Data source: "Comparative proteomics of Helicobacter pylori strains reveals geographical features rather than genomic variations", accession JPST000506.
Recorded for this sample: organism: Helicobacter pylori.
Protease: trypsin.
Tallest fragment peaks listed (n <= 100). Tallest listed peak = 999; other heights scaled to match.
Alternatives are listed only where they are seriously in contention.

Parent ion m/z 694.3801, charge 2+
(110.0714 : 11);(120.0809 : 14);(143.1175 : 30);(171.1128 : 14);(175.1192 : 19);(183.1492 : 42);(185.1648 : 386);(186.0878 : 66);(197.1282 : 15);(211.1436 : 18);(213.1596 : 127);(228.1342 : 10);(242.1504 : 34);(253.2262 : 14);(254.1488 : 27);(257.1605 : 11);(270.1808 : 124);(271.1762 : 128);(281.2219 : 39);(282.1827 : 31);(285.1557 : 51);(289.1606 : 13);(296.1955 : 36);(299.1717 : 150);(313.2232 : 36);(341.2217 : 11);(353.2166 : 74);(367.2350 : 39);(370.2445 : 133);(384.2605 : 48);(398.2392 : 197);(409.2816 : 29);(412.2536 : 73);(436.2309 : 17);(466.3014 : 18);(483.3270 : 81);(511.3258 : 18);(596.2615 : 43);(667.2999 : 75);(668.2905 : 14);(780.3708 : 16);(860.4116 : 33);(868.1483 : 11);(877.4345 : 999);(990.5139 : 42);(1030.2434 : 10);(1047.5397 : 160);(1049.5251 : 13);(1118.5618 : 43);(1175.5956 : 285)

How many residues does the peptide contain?
It contains 14 residues.

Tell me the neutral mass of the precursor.
Neutral mass: 1386.746 Da; formula: (m/z − 1.00728) × 2.

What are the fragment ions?
175.1192 = y1+ +R, 289.1606 = y3+ +GG, 436.2309 = y4+ +F, 596.2615 = y5+ +C(cam), 667.2999 = y6+ +A, 780.3708 = y7+ +L, 877.4345 = y8+ +P, 990.5139 = y9+ +L, 1047.5397 = y10+ +G, 1118.5618 = y11+ +A, 1175.5956 = y12+ +G, 213.1596 = b2+ +VI, 270.1808 = b3+ +G, 341.2217 = b4+ +A, 398.2392 = b5+ +G, 511.3258 = b6+ +L, 860.4116 = y8-NH3+, 185.1648 = a2+, 313.2232 = a4+, 370.2445 = a5+, 483.3270 = a6+, 143.1175 = internal-IG-CO, 171.1128 = internal-IG, 183.1492 = internal-LP-CO, 186.0878 = internal-GAG, 211.1436 = internal-LP, 242.1504 = internal-IGA, 282.1827 = internal-PLA, 299.1717 = internal-IGAG, 120.0809 = imm. F

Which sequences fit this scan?
#1 VIGAGLPLAC(cam)FGGR (confidence 99%)